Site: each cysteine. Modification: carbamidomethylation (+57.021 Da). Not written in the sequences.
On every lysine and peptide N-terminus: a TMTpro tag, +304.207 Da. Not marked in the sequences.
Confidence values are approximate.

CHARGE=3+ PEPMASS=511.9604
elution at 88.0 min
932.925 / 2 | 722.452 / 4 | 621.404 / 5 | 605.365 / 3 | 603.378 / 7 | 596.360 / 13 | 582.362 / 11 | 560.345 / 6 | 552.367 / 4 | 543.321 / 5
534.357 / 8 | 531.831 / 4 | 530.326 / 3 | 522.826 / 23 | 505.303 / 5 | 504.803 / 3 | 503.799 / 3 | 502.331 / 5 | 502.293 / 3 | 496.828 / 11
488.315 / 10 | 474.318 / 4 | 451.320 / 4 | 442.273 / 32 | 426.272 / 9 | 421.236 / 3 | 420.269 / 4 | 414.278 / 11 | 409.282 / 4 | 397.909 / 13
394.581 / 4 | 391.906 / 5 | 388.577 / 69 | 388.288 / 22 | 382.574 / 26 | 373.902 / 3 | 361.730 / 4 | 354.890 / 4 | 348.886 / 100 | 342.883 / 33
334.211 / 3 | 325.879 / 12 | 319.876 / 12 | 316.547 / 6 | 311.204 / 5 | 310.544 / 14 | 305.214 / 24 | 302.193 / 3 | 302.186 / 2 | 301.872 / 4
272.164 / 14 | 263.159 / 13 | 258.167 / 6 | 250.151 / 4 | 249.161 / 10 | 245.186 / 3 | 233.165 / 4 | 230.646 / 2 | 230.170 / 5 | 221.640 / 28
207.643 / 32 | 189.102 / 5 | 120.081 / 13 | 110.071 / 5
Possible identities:
1) HTKS[Phospho]FII (almost certain, 99%)
Mods: phosphorylation on S4 | Formula: C56[13C]14H115N12[15N]4O19P | Calculated monoisotopic mass: 1532.8613 Da | Error: -1.3 ppm | Explained intensity: 27% | Bonds covered: 4 of 6 | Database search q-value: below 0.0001 | Source protein: Junctional adhesion molecule B (JAM2, P57087) | Precursor neutral mass: 1532.859 Da | Stretches of unproven order: S4-F5
Fragment ions:
442.273  b1
221.640  b1^2
305.214  tag ion
522.826  b4-H3PO4^2
272.164  b2^2
263.159  b2-H2O^2
120.081  immonium F
596.360  b5-H3PO4^2
414.278  a1
488.315  b3^2
110.071  immonium H
543.321  b2
245.186  y2

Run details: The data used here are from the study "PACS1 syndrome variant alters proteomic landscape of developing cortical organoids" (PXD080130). Species of origin: Homo sapiens. The sample: material: cortical organoids. Proteolytic enzyme: trypsin. Instrument: Orbitrap Fusion Lumos (fragmentation by HCD).